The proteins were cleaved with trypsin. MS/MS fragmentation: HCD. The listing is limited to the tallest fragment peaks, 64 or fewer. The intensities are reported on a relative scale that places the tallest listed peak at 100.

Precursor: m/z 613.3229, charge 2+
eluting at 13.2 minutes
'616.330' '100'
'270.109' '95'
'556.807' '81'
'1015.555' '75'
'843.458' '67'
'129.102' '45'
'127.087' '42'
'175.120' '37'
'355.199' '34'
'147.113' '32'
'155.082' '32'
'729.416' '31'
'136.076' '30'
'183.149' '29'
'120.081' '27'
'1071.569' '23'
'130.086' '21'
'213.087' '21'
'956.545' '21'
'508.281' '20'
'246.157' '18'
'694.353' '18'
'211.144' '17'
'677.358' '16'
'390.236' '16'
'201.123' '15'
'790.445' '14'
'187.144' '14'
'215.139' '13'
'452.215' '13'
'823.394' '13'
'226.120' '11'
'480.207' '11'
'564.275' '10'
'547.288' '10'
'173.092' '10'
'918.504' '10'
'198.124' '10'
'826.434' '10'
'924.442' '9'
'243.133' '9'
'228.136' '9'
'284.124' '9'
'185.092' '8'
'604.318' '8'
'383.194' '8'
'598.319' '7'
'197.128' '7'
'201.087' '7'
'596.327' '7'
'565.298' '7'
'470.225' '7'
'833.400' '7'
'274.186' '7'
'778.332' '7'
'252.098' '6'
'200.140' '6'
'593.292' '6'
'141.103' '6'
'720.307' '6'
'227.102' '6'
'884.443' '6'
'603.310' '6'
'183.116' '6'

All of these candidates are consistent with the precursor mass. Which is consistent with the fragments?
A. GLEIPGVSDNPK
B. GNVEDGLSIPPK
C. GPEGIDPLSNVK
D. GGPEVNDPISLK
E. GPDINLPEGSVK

GPDINLPEGSVK, candidate E.

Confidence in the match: 99%
Interpreted peaks:
616.330 y6
270.109 b3
843.458 y8
129.102 y1-H2O
127.087 a2
355.199 a4
147.113 y1
155.082 b2
729.416 y7
1071.569 y10
130.086 y1-NH3
213.087 PD internal
956.545 y9
390.236 y4
480.207 b5-NH3
826.434 y8-NH3
228.136 IN internal
284.124 PEG internal
185.092 PD-CO internal
604.318 p-H2O++
383.194 b4
598.319 y6-H2O
470.225 PEGSV internal
252.098 b3-H2O
200.140 IN-CO internal
593.292 b6-NH3
227.102 PE internal
Another precursor seems to contribute: LPPQLLSTSNR/2 at m/z 613.35, with y1 175.120, b2 211.144, y5 564.275, y6 677.358, y7 790.445, y8 918.504, y9 1015.555